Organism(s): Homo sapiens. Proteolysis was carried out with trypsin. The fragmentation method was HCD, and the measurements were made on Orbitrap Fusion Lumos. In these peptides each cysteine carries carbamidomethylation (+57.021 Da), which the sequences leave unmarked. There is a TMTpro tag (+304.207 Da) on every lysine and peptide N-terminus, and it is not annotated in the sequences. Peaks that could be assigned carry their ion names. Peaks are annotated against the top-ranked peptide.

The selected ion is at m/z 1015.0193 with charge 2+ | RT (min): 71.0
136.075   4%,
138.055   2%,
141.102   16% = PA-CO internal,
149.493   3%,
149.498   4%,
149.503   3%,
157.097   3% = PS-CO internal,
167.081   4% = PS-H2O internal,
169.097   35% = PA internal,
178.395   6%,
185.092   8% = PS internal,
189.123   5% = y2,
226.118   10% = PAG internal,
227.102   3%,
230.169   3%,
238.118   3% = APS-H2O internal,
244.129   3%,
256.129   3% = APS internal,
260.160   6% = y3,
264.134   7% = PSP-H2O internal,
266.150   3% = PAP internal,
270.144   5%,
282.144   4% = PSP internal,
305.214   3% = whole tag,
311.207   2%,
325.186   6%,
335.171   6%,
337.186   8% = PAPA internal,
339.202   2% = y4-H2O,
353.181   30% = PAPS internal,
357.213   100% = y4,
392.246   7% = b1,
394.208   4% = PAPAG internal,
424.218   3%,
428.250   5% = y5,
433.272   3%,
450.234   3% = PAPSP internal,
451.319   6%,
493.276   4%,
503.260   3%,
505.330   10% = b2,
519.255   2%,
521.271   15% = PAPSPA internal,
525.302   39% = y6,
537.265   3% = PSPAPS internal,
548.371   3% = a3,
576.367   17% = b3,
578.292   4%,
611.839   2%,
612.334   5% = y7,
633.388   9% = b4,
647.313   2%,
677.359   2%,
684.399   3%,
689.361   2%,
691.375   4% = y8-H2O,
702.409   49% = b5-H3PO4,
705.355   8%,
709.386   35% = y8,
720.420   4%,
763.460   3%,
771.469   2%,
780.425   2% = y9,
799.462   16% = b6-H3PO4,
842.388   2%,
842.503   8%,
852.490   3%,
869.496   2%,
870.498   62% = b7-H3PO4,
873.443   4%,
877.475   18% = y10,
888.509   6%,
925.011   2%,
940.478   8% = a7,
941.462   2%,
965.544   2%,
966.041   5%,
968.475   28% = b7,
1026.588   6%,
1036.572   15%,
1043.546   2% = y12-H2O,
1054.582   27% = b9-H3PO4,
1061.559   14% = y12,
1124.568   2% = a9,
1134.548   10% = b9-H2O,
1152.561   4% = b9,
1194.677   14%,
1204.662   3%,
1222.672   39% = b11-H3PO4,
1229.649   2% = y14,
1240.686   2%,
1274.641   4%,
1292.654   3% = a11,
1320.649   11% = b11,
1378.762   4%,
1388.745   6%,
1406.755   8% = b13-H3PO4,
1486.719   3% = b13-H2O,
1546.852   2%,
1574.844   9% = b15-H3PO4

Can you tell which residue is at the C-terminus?
Leucine or isoleucine, written L/I.

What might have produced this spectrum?
1. SLAGS(+79.97)PAPSPAPSPAPAGL - 0.99

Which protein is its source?
Krueppel-like factor 16 (KLF16, Q9BXK1), residues 234 to 252.

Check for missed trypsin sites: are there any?
The peptide contains none.

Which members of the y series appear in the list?
y2, y3, y4, y5, y6, y7, y8, y9, y10, y12 and y14.

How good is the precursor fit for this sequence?
Theory gives m/z 1015.0200; the error is then -0.6 ppm.